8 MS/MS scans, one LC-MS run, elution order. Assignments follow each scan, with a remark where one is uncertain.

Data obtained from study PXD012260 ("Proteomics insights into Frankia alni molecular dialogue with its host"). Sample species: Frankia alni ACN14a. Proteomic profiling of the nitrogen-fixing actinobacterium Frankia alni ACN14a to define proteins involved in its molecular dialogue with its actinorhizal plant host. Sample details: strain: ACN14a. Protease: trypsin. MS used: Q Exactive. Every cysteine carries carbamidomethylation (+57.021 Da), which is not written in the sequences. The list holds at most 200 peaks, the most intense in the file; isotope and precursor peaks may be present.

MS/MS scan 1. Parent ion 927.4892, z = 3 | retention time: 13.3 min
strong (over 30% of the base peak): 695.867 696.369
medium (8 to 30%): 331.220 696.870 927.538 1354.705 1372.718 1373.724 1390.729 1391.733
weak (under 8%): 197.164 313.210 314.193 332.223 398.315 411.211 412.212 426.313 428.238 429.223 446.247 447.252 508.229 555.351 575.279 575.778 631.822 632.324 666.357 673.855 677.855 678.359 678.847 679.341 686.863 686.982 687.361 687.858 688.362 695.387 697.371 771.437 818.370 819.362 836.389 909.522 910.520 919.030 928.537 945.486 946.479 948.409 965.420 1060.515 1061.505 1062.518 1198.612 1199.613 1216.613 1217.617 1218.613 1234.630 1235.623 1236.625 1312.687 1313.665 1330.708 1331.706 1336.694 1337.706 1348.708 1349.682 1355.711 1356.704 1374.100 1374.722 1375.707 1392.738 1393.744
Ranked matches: none found

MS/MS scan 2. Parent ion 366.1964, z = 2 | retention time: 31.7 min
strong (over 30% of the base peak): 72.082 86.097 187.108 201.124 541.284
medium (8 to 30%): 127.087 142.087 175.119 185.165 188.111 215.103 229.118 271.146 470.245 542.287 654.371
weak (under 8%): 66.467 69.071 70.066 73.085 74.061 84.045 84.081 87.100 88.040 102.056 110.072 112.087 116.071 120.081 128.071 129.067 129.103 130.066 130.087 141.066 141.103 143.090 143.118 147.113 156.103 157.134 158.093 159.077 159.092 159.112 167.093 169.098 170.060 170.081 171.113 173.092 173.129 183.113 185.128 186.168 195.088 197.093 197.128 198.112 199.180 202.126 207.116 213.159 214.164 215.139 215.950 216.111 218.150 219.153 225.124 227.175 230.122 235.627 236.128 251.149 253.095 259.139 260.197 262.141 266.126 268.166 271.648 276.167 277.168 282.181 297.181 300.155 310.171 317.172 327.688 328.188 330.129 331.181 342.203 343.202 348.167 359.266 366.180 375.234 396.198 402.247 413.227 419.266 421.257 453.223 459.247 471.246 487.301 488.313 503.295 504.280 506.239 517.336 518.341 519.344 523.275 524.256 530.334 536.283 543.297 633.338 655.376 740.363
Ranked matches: no confident match

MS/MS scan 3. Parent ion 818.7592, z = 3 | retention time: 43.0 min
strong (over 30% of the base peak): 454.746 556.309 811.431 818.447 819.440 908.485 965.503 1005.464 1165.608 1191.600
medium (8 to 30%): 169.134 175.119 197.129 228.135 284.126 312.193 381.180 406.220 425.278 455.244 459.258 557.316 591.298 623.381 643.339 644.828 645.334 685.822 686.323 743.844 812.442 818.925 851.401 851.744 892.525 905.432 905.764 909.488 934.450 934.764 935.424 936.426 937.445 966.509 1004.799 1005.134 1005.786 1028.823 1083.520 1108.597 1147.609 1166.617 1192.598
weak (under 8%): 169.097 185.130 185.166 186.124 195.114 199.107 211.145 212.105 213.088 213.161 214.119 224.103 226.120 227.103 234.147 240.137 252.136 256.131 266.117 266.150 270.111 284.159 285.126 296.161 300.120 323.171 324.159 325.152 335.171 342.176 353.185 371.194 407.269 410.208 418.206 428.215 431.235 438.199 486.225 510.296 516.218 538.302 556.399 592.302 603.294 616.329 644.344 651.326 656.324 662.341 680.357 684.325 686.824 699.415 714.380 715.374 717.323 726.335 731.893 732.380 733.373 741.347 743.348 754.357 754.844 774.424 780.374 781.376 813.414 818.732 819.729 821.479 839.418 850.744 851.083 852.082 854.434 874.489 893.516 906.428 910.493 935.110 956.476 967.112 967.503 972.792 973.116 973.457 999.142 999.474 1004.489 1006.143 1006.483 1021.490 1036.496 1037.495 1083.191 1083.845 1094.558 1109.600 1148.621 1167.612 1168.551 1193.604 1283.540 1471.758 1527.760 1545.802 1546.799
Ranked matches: unknown

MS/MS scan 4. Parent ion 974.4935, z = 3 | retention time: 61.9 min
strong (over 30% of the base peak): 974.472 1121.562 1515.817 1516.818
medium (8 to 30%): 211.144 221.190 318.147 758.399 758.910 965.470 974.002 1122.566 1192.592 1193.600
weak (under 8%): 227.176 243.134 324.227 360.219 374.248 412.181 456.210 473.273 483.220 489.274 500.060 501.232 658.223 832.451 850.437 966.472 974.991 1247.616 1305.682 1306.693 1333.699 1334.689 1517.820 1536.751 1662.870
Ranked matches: unknown

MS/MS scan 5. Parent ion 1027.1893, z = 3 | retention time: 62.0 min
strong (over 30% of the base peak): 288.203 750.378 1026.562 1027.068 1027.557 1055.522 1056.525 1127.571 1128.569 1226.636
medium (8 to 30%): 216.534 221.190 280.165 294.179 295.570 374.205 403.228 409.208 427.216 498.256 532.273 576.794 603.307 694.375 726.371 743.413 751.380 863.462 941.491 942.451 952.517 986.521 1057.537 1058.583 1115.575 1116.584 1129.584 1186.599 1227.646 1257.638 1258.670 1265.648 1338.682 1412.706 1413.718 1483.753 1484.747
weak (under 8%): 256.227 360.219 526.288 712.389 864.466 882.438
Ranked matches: not identified

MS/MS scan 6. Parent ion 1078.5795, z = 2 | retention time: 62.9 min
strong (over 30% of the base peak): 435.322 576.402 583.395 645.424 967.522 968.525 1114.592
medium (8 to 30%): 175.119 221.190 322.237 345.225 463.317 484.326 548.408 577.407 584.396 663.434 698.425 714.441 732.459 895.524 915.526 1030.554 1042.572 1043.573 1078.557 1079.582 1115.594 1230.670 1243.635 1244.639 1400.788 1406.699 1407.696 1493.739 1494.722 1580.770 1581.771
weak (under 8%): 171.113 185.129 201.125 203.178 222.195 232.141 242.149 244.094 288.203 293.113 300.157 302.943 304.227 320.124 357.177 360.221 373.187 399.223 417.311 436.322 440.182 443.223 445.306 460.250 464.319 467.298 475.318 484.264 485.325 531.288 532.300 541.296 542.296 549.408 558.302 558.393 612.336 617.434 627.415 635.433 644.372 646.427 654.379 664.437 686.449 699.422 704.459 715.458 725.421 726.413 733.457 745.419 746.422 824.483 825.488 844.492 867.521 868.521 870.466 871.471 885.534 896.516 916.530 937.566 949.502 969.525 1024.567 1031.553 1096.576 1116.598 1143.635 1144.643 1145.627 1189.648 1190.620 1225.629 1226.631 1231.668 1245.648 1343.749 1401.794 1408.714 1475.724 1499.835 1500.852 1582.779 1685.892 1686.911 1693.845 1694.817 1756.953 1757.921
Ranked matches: unidentified

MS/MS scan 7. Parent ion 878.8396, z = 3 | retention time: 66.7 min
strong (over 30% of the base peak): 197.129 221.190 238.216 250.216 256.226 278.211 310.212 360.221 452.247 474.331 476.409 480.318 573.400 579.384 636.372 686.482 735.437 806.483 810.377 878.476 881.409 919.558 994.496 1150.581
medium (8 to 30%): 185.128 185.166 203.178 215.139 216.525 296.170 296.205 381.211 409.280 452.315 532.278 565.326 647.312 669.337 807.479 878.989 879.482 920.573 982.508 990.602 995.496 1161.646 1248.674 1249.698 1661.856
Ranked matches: none found
Several fragments fit a peptide of similar m/z: AQLNAATTTVQGSGWGVLAYDATGQR, charge 3, m/z 879.44; its peaks: y6 647.31, y7 810.38, y8 881.41, y9 994.50, y11 1150.58

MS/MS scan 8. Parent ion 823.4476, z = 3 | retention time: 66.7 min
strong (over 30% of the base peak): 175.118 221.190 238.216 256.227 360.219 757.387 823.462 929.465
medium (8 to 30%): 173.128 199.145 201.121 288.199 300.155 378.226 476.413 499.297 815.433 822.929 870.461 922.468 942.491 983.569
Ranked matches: no reliable match